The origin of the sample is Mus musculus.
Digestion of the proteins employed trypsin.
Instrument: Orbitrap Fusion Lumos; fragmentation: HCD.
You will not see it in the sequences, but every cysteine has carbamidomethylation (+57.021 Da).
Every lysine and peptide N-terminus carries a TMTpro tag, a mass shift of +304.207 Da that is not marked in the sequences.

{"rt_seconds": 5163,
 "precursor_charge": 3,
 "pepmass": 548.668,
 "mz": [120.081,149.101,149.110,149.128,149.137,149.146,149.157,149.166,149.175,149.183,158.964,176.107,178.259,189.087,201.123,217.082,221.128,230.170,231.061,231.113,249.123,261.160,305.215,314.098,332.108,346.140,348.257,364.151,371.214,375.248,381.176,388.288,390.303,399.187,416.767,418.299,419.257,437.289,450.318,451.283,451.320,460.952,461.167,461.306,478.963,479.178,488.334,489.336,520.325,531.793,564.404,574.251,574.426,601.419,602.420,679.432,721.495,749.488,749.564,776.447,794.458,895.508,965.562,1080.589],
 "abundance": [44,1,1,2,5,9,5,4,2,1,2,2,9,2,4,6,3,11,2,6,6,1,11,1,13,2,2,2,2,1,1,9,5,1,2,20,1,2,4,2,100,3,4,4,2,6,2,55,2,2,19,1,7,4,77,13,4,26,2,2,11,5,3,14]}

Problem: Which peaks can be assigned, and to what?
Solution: {"y1": 451.320, "y2": 564.404, "y3": 679.432, "y4": 794.458, "y5": 895.508, "b1": 418.299, "b2": 489.336, "b3": 602.420, "b4": 749.488, "b6": 965.562, "b7": 1080.589, "y4-H2O": 776.447, "a1": 390.303, "a3": 574.426, "a4": 721.495, "int(TD-CO)": 189.087, "int(TD)": 217.082, "int(FT-CO)": 221.128, "int(DD)": 231.061, "int(FT-H2O)": 231.113, "int(FT)": 249.123, "int(IF)": 261.160, "int(TDD-H2O)": 314.098, "int(TDD)": 332.108, "int(FTD-H2O)": 346.140, "int(FTD)": 364.151, "int(FTDD)": 479.178, "imm. F": 120.081, "tag ion": 305.215}

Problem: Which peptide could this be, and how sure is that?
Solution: LAIFTDDIK
Confidence: 99%